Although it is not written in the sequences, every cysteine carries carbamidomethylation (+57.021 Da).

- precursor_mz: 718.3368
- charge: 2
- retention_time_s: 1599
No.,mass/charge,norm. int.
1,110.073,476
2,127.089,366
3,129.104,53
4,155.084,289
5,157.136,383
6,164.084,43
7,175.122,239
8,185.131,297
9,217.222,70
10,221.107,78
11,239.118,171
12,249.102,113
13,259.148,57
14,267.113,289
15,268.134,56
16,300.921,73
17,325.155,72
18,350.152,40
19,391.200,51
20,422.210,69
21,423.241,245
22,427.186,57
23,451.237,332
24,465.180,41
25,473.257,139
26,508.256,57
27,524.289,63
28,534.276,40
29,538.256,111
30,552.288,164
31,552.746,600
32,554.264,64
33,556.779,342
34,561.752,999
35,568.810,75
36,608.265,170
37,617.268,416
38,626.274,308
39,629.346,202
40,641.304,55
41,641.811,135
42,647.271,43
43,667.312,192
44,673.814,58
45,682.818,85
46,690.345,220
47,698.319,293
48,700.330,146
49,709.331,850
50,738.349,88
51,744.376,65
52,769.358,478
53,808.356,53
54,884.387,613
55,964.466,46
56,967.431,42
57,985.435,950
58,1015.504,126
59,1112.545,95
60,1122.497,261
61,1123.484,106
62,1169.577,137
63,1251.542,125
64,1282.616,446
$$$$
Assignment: ALEHTDAGSYSER
Assignment confidence: very high
Formula: C59H90N18O24
Calculated monoisotopic mass: 1434.6375 Da
Precursor mass error: +15.0 ppm
Bond coverage: 11 of 12
Precursor neutral mass: 1434.659 Da
Peaks accounted for:
175.12,y1
391.20,y3
554.26,y4
641.30,y5
698.32,y6
769.36,y7
884.39,y8
985.44,y9
1122.50,y10
561.75,y10^2+
1251.54,y11
626.27,y11^2+
682.82,y12^2+
185.13,b2
451.24,b4
552.29,b5
667.31,b6
738.35,b7
967.43,y9-H2O
552.75,y10-H2O^2+
617.27,y11-H2O^2+
673.81,y12-H2O^2+
534.28,b5-H2O
325.16,b6-H2O^2+
157.14,a2
423.24,a4
524.29,a5
709.33,parent-H2O^2+
221.11,internal HT-H2O
239.12,internal HT
249.10,internal EH-H2O
267.11,internal EH
110.07,imm. H

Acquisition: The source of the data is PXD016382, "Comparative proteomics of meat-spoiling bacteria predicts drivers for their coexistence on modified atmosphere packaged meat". Sample details: material: bacterial cells; medium: meat simulation medium; time: exponential growth phase. The proteins had been digested by trypsin. Mass spectrometer: Q Exactive HF-X. Fragmentation method: HCD.